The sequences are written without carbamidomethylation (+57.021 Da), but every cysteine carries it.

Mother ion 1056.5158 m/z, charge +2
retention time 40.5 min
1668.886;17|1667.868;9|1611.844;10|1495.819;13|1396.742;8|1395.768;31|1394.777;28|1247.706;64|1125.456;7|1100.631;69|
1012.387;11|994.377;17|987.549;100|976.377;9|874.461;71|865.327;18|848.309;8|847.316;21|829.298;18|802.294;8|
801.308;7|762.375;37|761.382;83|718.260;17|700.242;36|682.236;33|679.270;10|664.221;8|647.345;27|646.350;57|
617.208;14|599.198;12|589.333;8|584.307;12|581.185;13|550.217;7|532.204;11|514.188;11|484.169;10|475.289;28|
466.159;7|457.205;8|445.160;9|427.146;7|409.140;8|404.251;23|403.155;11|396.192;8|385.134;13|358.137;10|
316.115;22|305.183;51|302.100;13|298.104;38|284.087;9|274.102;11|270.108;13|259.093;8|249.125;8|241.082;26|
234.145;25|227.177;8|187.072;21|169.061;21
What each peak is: 987.549 = y10; 761.382 = y8; 874.461 = y9; 1100.631 = y11; 1247.706 = y12; 646.350 = y7; 305.183 = y3; 298.104 = b3-H2O; 700.242 = b7-H2O; 1394.777 = y13; 475.289 = y5; 241.082 = int. EE-H2O; 234.145 = y2; 404.251 = y4; 316.115 = b3; 847.316 = b8-H2O; 169.061 = b2-H2O; 187.072 = b2; 865.327 = b8; 718.260 = b7; 994.377 = b9-H2O; 617.208 = b6; 1495.819 = y14; 302.100 = int. EGD; 599.198 = b6-H2O; 1012.387 = b9; 274.102 = int. GDT; 358.137 = int. DGNA; 484.169 = b5-H2O; 445.160 = b4; 1667.868 = y16; 284.087 = int. EGD-H2O; 227.177 = int. IL; 259.093 = int. EE; 589.333 = y6; 249.125 = int. TF; 396.192 = int. TFF; 427.146 = b4-H2O
Best candidate: EGEEGDTFFILIDGNAVASK 99%
Formula: C93H142N22O34; Bond coverage: 16 of 19; Observed mass: 2111.017 Da

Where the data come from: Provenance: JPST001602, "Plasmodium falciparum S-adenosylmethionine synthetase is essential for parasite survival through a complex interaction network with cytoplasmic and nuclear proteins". Sample conditions: organism: Plasmodium falciparum; strain: NF54; extract: streptavidin pull-down of biotinylated proteins; method: nanoLC-MS/MS Orbitrap Exploris 480 DDA positive mode. Digestion was done with trypsin. The experiment used HCD for fragmentation.